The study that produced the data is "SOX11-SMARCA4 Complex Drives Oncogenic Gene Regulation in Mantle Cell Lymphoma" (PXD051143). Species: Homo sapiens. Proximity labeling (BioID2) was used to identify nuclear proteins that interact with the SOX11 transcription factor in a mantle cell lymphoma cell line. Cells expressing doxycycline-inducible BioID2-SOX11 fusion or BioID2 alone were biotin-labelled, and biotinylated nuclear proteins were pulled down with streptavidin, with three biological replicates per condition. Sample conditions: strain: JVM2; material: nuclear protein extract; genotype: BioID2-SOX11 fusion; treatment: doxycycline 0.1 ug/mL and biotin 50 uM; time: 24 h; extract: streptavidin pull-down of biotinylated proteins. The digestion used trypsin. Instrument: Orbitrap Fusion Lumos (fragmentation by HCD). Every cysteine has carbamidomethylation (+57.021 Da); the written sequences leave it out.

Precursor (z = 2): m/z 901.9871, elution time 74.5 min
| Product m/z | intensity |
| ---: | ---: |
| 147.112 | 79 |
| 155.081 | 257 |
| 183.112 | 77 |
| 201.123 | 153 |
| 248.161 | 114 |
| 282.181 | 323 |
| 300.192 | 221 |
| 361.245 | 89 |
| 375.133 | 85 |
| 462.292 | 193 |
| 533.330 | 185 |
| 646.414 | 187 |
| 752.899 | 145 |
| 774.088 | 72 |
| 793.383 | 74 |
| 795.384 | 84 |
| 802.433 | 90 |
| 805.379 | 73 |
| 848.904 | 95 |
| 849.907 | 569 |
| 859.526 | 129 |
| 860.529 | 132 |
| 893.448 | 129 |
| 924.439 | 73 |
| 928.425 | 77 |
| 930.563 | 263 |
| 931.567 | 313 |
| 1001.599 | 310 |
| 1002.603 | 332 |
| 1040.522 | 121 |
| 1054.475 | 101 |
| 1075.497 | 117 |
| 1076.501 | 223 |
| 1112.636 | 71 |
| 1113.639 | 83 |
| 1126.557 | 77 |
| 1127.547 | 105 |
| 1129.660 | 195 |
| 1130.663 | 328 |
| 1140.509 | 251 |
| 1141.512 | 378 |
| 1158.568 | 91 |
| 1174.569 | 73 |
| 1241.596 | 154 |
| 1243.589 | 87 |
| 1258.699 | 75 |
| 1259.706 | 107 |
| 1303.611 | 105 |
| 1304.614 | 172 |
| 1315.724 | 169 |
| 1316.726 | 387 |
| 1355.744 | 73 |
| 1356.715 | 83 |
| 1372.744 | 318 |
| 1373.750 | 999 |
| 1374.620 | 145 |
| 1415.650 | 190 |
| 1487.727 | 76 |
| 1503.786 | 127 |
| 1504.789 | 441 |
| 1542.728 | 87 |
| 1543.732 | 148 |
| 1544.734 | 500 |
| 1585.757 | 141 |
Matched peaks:
1002.60 y10 isotope
282.18 b3-H2O
1372.74 y14
1001.60 y10
930.56 y9
300.19 b3
1129.66 y11
462.29 y4
646.41 y6
533.33 y5
1315.72 y13
201.12 b2
860.53 y8 isotope
859.53 y8
1503.79 y15
248.16 y2
1259.71 y12 isotope
361.25 y3
375.13 int. MGGE
1113.64 y11-NH3 isotope
147.11 y1
183.11 b2-H2O
1258.70 y12
1112.64 y11-NH3
Matches:
- ISVMGGEQAANVLATITK: very strong
Modified residues: none | Formula: C77H135N21O26S | Precursor mass error: -0.6 ppm | Share of listed intensity explained: 34% | Protein: Methylcrotonoyl-CoA carboxylase beta chain, mitochondrial (MCCC2, Q9HCC0) | Residues: 470-487 | Organism: Homo sapiens | Order not shown by the fragments: I1-S2, N11-V12